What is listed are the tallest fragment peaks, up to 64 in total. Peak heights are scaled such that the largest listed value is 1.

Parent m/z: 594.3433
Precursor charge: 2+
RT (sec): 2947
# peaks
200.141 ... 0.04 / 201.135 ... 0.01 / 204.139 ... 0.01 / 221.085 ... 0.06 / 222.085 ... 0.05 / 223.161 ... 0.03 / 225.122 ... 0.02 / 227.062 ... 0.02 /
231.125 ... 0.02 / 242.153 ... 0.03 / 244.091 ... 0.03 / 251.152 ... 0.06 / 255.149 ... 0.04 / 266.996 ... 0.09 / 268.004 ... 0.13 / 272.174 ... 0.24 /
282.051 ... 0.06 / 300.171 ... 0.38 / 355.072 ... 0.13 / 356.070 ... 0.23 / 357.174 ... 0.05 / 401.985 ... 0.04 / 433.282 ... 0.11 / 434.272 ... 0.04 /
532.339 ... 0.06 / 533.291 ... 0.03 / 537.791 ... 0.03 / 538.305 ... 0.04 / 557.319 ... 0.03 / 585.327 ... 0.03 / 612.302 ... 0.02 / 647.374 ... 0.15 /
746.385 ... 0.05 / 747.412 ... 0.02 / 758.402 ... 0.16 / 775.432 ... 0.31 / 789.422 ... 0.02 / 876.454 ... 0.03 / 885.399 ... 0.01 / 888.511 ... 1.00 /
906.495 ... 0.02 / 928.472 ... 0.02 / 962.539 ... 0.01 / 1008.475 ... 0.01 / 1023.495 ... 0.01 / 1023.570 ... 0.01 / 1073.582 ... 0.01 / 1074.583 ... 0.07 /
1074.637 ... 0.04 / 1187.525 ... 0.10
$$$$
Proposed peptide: LWIQDVTGKK, 0.99
Formula: C55H90N14O15; Precursor mass error: +0.9 ppm; Matched intensity: 62%; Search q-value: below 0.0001; Neutral mass: 1186.672 Da; Residues whose order the peaks leave open: T7-K10
Fragment matches: internal QD 244.091 | a2 272.174 | b2 300.171 | internal IQD 357.174 | y4 433.282 | y5 532.339 | y9^2 537.791 | p-H2O^2 585.327 | y6 647.374 | y7-NH3 758.402 | y7 775.432 | y8 888.511 | b9-H2O 1023.570 | y9 1074.583

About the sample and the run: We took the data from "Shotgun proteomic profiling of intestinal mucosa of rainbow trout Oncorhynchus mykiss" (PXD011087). Sample from Oncorhynchus mykiss. Recorded for this sample: material: posterior intestinal mucosa; treatment: mock exposure (sterile tryptic soya broth); time: 3 days post exposure; extract: FASP tryptic digest. Digest: trypsin. The spectra were recorded on TripleTOF 5600.